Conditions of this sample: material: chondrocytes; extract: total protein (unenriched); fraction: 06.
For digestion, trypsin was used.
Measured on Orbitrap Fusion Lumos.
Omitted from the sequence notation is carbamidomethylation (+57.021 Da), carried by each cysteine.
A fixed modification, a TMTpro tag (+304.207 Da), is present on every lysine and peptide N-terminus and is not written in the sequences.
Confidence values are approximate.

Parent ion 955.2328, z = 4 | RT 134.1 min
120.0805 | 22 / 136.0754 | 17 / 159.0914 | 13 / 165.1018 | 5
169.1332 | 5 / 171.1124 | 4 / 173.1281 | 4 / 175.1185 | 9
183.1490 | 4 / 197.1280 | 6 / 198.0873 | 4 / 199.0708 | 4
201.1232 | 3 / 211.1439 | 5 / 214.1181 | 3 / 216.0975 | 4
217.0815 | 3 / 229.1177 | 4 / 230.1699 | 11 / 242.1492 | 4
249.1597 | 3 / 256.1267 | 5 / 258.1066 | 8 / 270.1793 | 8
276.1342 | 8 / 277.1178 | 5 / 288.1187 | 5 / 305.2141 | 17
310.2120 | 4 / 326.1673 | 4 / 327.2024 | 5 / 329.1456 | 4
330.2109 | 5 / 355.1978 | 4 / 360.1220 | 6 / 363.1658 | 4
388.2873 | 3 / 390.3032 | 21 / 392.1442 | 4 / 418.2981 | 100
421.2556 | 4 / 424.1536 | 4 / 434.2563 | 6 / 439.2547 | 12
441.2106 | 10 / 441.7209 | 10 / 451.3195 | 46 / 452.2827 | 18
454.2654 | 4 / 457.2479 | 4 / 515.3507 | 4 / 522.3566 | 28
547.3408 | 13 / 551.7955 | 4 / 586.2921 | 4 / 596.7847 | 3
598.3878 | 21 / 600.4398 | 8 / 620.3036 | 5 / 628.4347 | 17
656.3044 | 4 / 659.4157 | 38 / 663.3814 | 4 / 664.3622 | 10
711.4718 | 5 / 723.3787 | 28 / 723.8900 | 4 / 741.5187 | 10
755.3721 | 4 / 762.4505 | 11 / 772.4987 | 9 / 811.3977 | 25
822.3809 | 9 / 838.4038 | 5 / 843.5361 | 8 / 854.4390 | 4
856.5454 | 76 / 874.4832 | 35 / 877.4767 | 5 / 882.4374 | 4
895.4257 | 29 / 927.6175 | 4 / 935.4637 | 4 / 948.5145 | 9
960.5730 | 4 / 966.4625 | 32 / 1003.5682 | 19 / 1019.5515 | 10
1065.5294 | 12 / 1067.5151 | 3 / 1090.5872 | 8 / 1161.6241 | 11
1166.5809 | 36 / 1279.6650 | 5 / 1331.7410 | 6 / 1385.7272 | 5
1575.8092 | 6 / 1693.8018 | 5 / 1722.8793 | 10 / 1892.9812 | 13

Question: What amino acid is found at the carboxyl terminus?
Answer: Arginine, written R.

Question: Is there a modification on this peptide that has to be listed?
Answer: Yes. Reportable: oxidation on M4 and oxidation on M13.

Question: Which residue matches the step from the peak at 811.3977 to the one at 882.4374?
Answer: Observed difference: 71.0397. Matching residue: alanine (A). Residue mass: 71.0371.

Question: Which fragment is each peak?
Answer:
175.1185 y1+
421.2556 y3+
663.3814 y5+
762.4505 y6+
877.4767 y7+
948.5145 y8+
1019.5515 y9+
1090.5872 y10+
1161.6241 y11+
1693.8018 y16+
452.2827 b1+
664.3622 b3+
811.3977 b4+
882.4374 b5+
1067.5151 b7+
1166.5809 b8+
1279.6650 b9+
838.4038 y16-H2O++
895.4257 y17-NH3++
935.4637 b6-H2O+
854.4390 a5+
214.1181 internal AAA
258.1066 internal AAD
310.2120 internal VIP
327.2024 internal NVI
329.1456 internal AAAD
360.1220 internal PDM(ox)
424.1536 internal M(ox)EF
457.2479 internal PVLM(ox)
586.2921 internal PVLM(ox)E
120.0805 imm F
305.2141 intact tag

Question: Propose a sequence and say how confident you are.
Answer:
1. FPDM(ox)AANVIPVLM(ox)EFLSDSNEAAAADVLEFVR, secure, 99%

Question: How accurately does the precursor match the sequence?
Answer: By calculation the m/z is 955.2302, which means an error of +2.8 ppm.

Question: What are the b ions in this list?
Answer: b1, b3, b4, b5, b7, b8 and b9.

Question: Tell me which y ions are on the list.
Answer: y1, y3, y5, y6, y7, y8, y9, y10, y11 and y16.